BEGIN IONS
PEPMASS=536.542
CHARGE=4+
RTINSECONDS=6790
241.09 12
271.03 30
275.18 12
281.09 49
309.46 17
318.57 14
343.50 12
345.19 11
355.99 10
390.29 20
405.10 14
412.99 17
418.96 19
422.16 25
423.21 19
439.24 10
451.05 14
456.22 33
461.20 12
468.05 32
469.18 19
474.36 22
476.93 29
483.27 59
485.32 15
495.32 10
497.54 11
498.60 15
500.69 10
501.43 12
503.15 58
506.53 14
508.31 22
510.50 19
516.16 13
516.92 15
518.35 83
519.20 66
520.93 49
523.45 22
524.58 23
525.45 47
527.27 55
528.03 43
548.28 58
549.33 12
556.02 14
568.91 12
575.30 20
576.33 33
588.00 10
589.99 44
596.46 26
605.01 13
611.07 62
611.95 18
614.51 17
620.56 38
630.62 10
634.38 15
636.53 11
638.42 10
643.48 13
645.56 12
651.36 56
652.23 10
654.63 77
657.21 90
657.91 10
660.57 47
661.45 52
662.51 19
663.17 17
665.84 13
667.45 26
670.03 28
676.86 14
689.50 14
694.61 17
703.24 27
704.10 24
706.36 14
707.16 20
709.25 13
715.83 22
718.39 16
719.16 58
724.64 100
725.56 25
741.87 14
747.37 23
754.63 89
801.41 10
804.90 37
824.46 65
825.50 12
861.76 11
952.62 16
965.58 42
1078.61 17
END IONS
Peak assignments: 275.18 (y2 +KK), 461.20 (y4 +DA), 548.28 (y5 +S), 661.45 (y6 +I), 824.46 (y7 +Y), 952.62 (y8 +Q), 589.99 (y10^2 +II), 654.63 (y11^2 +E), 719.16 (y12^2 +E), 754.63 (y13^2 +A), 804.90 (y14^2 +T), 861.76 (y15^2 +L), 620.56 (y16^3 +H), 422.16 (b3 +(cam)-VQH), 418.96 (b7^2), 965.58 (b8 +E), 483.27 (b8^2), 1078.61 (b9 +I), 596.46 (b10^2 +I), 660.57 (b11^2 +Q), 741.87 (b12^2 +Y), 549.33 (y5 iso1), 662.51 (y6 iso1), 825.50 (y7 iso1)
Assignment: (cam)-VQHLTAEEIIQYISDAKK
Assignment confidence: 0.40
Next best: VQH(cam)LTAEEIIQYISDAKK (0.40); something unlisted (0.20)
These differ only in where the modification sits.

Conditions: The sample is from Staphylococcus aureus subsp. aureus str. Newman. Digest: trypsin. Ions fragmented via CID. Fragment tolerance: 0.5 m/z.